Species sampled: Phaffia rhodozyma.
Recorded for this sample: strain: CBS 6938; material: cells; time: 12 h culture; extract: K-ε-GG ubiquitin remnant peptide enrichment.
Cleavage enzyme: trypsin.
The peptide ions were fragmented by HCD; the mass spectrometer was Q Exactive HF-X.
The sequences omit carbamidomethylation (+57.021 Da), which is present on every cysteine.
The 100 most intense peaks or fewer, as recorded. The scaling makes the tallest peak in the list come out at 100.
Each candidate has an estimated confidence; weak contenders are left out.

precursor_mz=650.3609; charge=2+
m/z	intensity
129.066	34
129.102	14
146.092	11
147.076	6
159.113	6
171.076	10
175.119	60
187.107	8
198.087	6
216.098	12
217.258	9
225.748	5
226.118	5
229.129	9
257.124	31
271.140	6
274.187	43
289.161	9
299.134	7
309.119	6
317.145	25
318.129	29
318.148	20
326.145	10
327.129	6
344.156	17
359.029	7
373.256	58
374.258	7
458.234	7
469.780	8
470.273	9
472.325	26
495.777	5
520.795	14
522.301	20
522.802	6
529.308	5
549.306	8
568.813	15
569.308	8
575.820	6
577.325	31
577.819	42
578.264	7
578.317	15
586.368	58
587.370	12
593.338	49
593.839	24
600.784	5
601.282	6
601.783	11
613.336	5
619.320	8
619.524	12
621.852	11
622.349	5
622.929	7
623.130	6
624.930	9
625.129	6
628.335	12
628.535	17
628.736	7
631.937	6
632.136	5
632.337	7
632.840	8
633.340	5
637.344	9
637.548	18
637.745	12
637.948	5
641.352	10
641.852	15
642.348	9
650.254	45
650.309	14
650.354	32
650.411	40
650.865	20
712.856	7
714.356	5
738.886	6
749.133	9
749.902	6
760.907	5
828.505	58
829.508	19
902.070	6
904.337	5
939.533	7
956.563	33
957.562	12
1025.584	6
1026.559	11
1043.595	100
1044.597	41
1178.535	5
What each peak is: y8 1043.595, y1 175.119, y3 373.256, y6 828.505, y5 586.368, y2 274.187, y9-NH3^2 577.819, y8 M+1 1044.597, b2 129.066, y7 956.563, b3 257.124, y9-H2O^2 577.325, y4 472.325, y8^2 522.301, y6 M+1 829.508, b4 344.156, y9-NH3^2 M+1 578.317, p-NH3^2 641.852, internal-QS 216.098, y5 M+1 587.370, y7 M+1 957.562, y8-NH3 1026.559, y10^2 621.852, b4-H2O 326.145, p-H2O^2 641.352, a3 229.129, y7-NH3^2 470.273, p-NH3^2 M+1 642.348, internal-SQK(gg) 458.234, y3 M+1 374.258, y7-NH3 939.533, b4-NH3 327.129, internal-QS-H2O 198.087, y8^2 M+1 522.802, y8-H2O 1025.584, y10^2 M+1 622.349, b6 714.356, y10-NH3^2 613.336
What it could be:
1) GAQSQK(gg)NVVVR, confident, 99%
Mods: a diglycine remnant of ubiquitin on K6 | Formula: C53H94N20O18 | Precursor mass error: +1.3 ppm | Intensity explained: 55% | Bonds covered: 10 of 10 | Source protein: 60S ribosomal protein L36 (A0A0F7SLD4) | Neutral mass: 1298.707 Da